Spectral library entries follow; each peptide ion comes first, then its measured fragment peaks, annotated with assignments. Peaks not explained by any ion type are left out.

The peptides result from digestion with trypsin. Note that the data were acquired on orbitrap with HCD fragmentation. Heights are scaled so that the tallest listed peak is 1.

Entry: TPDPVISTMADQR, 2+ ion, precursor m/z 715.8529
808.359,1.00 "y7" | 1117.557,0.96 "y10" | 921.449,0.79 "y8" | 303.179,0.61 "y2" | 314.135,0.40 "b3"
169.134,0.34 "int. PV-28" | 197.129,0.30 "int. PV" | 171.113,0.29 "a2" | 312.156,0.25 "int. DPV" | 1020.503,0.24 "y9"
1232.574,0.22 "y11" | 559.289,0.21 "y10(2+)" | 213.088,0.21 "int. PD" | 199.109,0.20 "b2" | 721.338,0.19 "y6"
1128.520,0.15 "b11"
Match confidence: 99%

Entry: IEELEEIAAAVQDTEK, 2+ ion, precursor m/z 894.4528
932.477,1.00 "y9" | 372.176,0.72 "b3" | 861.420,0.72 "y8" | 147.113,0.66 "y1" | 243.134,0.63 "b2"
129.102,0.44 "y1-18" | 1174.578,0.42 "y11" | 130.086,0.35 "y1-17" | 719.362,0.34 "y6" | 1045.550,0.31 "y10"
1303.640,0.30 "y12" | 215.141,0.28 "a2" | 501.220,0.27 "int. EELE" | 790.400,0.23 "y7" | 485.268,0.22 "b4"
354.168,0.20 "b3-18"
Match confidence: 98%

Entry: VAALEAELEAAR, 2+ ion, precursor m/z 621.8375
888.440,1.00 "y8" | 759.401,0.72 "y7" | 171.112,0.56 "b2" | 242.150,0.46 "b3" | 1001.525,0.34 "y9"
1072.565,0.31 "y10" | 688.356,0.27 "y6" | 143.118,0.21 "a2" | 157.134,0.20 "int. AL-28" | 185.129,0.19 "int. AL"
559.317,0.18 "y5" | 243.133,0.13 "int. LE" | 175.119,0.12 "y1" | 314.173,0.10 "int. ALE" | 1143.618,0.10 "y11"
385.207,0.09 "int. AALE" | 446.233,0.08 "y4"
Match confidence: 99%

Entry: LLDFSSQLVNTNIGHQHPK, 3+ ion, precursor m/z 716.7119
199.181,1.00 "a2" | 129.102,0.57 "y1-18" | 961.473,0.52 "y17(2+)" | 244.166,0.47 "y2" | 1244.656,0.39 "y11"
227.175,0.36 "b2" | 703.367,0.33 "y6" | 646.334,0.33 "y5" | 147.113,0.32 "y1" | 1031.544,0.30 "y9"
830.423,0.29 "y15(2+)" | 903.956,0.25 "y16(2+)" | 342.204,0.20 "b3" | 120.081,0.18 "immonium F" | 130.087,0.17 "y1-17"
622.836,0.14 "y11(2+)"
Match confidence: 99%